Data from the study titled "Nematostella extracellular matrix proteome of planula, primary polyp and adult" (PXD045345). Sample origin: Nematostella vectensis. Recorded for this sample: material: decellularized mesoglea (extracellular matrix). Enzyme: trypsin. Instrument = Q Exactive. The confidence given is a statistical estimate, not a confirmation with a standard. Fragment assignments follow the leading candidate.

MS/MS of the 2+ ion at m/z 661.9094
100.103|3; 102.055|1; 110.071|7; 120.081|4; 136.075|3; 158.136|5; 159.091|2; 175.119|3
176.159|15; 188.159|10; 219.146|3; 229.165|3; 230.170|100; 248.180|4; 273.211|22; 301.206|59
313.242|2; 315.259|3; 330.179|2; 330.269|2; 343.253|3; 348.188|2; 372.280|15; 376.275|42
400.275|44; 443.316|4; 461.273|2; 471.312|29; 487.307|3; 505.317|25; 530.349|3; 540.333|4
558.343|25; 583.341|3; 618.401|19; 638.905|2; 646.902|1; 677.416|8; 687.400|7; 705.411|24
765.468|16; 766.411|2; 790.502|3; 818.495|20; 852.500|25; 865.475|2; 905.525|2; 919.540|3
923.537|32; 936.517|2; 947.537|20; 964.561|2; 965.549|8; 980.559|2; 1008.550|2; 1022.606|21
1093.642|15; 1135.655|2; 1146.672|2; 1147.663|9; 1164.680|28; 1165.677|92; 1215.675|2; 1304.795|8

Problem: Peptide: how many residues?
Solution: A total of 8 residues.

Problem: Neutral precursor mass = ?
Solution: In daltons, 1321.804, from (m/z − 1.00728) × 2.

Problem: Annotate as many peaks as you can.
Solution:
- 230.170: cleaved tag
- 301.206: b1
- 400.275: b2
- 376.275: y1
- 923.537: y6
- 471.312: b3
- 505.317: y2
- 852.500: y5
- 558.343: b4
- 705.411: b5
- 273.211: a1
- 1022.606: y7
- 818.495: b6
- 947.537: b7
- 618.401: y3
- 765.468: y4
- 372.280: a2
- 677.416: a5
- 687.400: b5-H2O
- 120.081: imm(F)
- 443.316: a3
- 540.333: b4-H2O
- 919.540: a7
- 530.349: a4
- 790.502: a6
- 487.307: y2-H2O
- 330.179: internal-SFL-H2O
- 905.525: y6-H2O
- 348.188: internal-SFL
- 102.055: imm(E)

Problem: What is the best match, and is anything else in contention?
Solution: [+229.1629]-AVASFLEK[+229.1629] [99%]

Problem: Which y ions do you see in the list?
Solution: y1, y2, y3, y4, y5, y6 and y7.

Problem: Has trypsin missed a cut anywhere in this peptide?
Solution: Count: 0.

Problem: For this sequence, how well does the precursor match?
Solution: The calculated m/z equals 661.9078; accordingly, the error equals +2.4 ppm.